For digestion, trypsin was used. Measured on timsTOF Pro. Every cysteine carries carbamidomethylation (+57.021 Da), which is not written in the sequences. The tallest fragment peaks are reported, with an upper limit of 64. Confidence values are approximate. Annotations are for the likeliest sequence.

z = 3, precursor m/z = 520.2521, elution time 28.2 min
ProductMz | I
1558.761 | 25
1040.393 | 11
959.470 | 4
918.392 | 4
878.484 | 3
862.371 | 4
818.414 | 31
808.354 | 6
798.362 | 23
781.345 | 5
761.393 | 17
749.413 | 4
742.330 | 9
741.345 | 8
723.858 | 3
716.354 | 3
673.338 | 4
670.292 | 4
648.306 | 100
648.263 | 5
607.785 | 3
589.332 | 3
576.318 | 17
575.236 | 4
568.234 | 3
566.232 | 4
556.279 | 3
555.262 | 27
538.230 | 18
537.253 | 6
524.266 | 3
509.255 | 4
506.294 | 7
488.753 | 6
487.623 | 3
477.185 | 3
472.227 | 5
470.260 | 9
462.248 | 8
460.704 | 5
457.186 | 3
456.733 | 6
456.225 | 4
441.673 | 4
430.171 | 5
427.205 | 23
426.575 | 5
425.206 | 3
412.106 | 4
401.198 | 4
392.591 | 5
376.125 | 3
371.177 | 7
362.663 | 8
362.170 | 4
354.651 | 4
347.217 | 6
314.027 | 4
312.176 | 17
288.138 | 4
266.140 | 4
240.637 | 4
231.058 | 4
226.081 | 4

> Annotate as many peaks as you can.
y2+ +HR = 312.18, y3+ +D = 427.21, y4+ +Q = 555.26, y5+ +W = 741.35, y5++ = 371.18, y6+ +G = 798.36, y7++ +L = 456.23, b4+ = 462.25, b6+ +AD = 648.31, b7+ +L = 761.39, b8+ +G = 818.41, y4-H2O+ = 537.25, y4-NH3+ = 538.23, y5-H2O++ = 362.17, y5-NH3++ = 362.66, y6-NH3+ = 781.35, b8-NH3++ = 401.20, a3+ = 347.22, internal-WQD = 430.17

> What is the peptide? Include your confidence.
ARFSADLGWQDHR
Probability correct: 0.99
Alternative assignments: nothing close

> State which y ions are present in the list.
y2, y3, y4, y5, y6 and y7.

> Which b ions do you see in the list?
b4, b6, b7 and b8.

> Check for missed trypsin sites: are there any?
1 found, after R2.

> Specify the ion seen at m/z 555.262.
Peak at m/z 555.262, assigned y4+: the last 4 residues (QDHR), charge 1+.